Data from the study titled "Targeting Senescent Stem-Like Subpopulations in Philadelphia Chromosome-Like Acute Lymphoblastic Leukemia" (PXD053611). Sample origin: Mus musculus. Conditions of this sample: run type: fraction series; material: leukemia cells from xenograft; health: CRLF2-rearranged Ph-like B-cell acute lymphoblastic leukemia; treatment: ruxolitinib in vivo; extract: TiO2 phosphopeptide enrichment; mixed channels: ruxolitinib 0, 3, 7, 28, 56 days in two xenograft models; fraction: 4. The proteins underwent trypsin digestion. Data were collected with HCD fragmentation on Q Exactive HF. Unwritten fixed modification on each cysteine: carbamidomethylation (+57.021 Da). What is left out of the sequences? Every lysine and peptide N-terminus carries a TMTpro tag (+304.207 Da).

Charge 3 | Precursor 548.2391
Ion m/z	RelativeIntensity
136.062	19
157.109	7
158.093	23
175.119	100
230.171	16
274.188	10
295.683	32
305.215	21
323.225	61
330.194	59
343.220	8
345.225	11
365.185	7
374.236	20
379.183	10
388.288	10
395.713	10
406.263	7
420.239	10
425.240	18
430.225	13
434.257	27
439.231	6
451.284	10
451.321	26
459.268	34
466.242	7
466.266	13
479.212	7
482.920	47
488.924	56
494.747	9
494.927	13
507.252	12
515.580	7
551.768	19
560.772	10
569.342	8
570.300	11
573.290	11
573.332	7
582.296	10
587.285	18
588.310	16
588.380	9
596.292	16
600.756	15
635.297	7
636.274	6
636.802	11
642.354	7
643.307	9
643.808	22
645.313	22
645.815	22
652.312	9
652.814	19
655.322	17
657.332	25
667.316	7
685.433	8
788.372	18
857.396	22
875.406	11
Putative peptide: ERS[Phospho]MS[Phospho]ENAVR, confident
Modified residues: phosphorylation on S3 and phosphorylation on S5; Chemical formula: C53[13C]7H106N18[15N]2O27P2S; Precursor mass error: +2.9 ppm; Matched intensity: 41%; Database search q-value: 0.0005; Precursor neutral mass: 1641.695 Da
Fragment ions: 157.109 [y1-H2O]; 158.093 [y1-NH3]; 175.119 [y1]; 274.188 [y2]; 295.683 [b2++]; 305.215 [intact tag]; 330.194 [b3-H3PO4++]; 345.225 [y3]; 379.183 [b3++]; 395.713 [b4-H3PO4++]; 406.263 [a1]; 434.257 [b1]; 459.268 [y4]; 479.212 [b5-H3PO4++]; 515.580 [precursor-H3PO4+++]; 570.300 [y5-H2O]; 573.332 [b2-NH3]; 588.310 [y5]; 600.756 [b7-H3PO4++]; 636.274 [b8-H3PO4++]; 657.332 [y6-H3PO4]; 788.372 [y7-H3PO4]